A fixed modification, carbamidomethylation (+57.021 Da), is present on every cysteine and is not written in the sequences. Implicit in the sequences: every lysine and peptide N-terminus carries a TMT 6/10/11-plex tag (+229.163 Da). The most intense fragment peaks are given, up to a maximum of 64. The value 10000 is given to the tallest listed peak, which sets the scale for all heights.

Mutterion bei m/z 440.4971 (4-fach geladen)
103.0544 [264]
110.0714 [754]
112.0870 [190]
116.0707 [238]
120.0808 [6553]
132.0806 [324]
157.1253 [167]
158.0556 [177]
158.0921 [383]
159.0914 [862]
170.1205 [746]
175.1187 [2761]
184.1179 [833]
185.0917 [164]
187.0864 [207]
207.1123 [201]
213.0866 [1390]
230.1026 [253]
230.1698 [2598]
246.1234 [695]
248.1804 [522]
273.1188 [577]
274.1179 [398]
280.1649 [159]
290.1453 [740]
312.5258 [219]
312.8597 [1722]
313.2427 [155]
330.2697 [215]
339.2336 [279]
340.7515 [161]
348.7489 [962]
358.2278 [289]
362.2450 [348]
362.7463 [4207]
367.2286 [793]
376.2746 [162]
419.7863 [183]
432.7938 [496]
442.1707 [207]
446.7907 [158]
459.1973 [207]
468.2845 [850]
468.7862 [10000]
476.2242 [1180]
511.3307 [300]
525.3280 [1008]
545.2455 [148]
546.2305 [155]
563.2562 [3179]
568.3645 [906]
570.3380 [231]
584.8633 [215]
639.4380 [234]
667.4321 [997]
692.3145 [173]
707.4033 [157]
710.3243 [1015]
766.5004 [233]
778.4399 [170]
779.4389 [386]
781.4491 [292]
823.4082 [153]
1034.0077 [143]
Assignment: HKPDLFSWDR 99%
Molecular formula: C76[13C]8H125N19[15N]2O20
Theoretical neutral mass: 1757.9619 Da
Intensity explained: 79%
Order not fixed by the main ion series: P3-D4
Peak assignments: 110.0714 imm. H; 112.0870 imm. R-17; 120.0808 imm. F; 158.0921 y(1)-17; 159.0914 imm. W; 175.1187 y(1); 184.1179 b(1)^2; 185.0917 PD-28 internal; 213.0866 PD internal; 230.1026 y(3)-17^2; 230.1698 tag ion; 246.1234 SW-28 internal; 273.1188 y(2)-17; 274.1179 SW internal; 290.1453 y(2); 312.8597 b(4)^3; 339.2336 a(1); 362.7463 b(2)^2; 367.2286 b(1); 459.1973 y(3)-17; 468.7862 b(4)^2; 476.2242 y(3); 525.3280 b(5)^2; 545.2455 y(4)-18; 546.2305 y(4)-17; 563.2562 y(4); 692.3145 y(5)-18; 710.3243 y(5); 823.4082 y(6)

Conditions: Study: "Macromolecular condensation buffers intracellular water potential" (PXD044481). Taxonomy: Mus musculus. Conditions of this sample: material: primary lung fibroblasts; tmt channels: control, hypoosmotic, hyperosmotic, low temperature, high temperature (duplicates) mixed in one run. Peptides were produced with trypsin as the protease. Mass spectrometer Q Exactive, fragmentation HCD.